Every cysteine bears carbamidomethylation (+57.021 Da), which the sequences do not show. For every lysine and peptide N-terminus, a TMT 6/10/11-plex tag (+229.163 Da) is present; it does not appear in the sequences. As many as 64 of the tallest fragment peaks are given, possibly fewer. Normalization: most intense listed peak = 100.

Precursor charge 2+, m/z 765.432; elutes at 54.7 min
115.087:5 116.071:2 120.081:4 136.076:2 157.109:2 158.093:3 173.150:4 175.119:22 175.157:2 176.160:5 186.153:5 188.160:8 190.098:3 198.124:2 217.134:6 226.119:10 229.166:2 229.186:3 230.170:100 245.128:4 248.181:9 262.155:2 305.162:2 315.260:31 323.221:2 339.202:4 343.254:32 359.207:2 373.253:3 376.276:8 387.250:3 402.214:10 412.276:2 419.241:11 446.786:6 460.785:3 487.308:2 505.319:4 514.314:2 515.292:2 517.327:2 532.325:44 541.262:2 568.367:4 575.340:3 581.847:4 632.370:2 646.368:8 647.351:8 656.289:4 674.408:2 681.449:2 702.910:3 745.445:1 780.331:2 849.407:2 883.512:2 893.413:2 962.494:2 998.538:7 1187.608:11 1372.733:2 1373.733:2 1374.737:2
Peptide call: LPQLSDDIPFR (0.99)
Chemical formula: C67[13C]4H113N16[15N]O20; Bond coverage: 7 of 10; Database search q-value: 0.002; Source protein: Endoplasmic reticulum lectin 1 (Erlec1, Q8VEH8); Location: 34-44; Taxon: Mus musculus; Peptide ends: one end was not made by the enzyme
Peak labels: 175.119 y1 | 419.241 y3 | 532.325 y4 | 647.351 y5 | 849.407 y7 | 962.494 y8 | 1187.608 y10 | 343.254 b1 | 568.367 b3 | 681.449 b4 | 883.512 b6 | 998.538 b7 | 157.109 y1-H2O | 158.093 y1-NH3 | 305.162 y2-NH3 | 402.214 y3-NH3 | 514.314 y4-H2O | 315.260 a1 | 198.124 internal PQ-CO | 217.134 internal PF-CO | 226.119 internal PQ | 245.128 internal PF | 339.202 internal PQL | 541.262 internal PQLSD | 656.289 internal PQLSDD | 120.081 Imm-F | 230.170 cleaved tag

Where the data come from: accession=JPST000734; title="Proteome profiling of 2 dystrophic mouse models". The sample was prepared from Mus musculus. Sample conditions: strain: C57BL/6 background; material: tibialis anterior muscle; health: mixed: healthy and Duchenne muscular dystrophy models; time: 80 weeks of age; multiplexed genotypes: wild type, mdx, mdx52 (3 mice each); fraction: IEF fraction 30. Digestion of the proteins employed trypsin. Fragment spectra were generated by HCD and measured on Q Exactive.